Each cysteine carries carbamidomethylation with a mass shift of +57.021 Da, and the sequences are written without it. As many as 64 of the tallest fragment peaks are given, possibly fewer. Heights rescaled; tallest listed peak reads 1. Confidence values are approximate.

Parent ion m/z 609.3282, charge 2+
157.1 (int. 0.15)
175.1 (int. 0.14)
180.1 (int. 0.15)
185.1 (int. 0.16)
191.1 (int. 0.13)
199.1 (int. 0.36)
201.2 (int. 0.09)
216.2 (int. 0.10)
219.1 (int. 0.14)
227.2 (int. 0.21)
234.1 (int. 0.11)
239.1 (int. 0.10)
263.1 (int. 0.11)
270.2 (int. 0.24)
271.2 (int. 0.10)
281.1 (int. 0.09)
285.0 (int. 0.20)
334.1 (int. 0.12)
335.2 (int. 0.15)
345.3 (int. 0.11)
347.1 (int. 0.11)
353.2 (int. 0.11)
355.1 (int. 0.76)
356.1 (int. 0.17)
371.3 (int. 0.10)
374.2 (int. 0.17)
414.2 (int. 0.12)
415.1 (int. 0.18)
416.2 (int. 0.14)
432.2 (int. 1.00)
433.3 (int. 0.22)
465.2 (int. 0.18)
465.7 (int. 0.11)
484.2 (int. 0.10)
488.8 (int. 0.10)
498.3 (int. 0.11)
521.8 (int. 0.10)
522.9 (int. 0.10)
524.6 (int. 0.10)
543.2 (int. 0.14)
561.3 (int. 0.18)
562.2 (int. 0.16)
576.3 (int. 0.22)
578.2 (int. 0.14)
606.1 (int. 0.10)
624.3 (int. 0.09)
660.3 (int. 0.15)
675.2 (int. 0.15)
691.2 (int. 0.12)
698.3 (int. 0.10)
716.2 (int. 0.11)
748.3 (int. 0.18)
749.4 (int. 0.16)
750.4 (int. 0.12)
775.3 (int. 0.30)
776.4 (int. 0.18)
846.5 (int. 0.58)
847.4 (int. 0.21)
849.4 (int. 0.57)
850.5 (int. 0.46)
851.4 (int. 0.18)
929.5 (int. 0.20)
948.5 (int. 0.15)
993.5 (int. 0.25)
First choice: VGLVTGDTSVNR [very strong, 99%]
Molecular formula: C50H88N16O19; Mass error: +0.6 ppm; From protein: DSH-like (Tery_3461, Q10YX1); Species: Trichodesmium erythraeum
Fragment ions:
  157.1 b(2)
  175.1 y(1)
  270.2 b(3)
  576.3 y(5)
  624.3 b(7)-H2O
  691.2 y(6)
  748.3 y(7)
  849.4 y(8)
  929.5 b(10)
  948.5 y(9)

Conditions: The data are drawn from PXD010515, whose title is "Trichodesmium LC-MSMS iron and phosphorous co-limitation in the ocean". The sample was sourced from Trichodesmium erythraeum IMS101. Experimental condition: strain: IMS101. The protein sample was treated with trypsin for digestion. Instrument of acquisition: Orbitrap Fusion. Fragment m/z values are accurate only to about 0.5.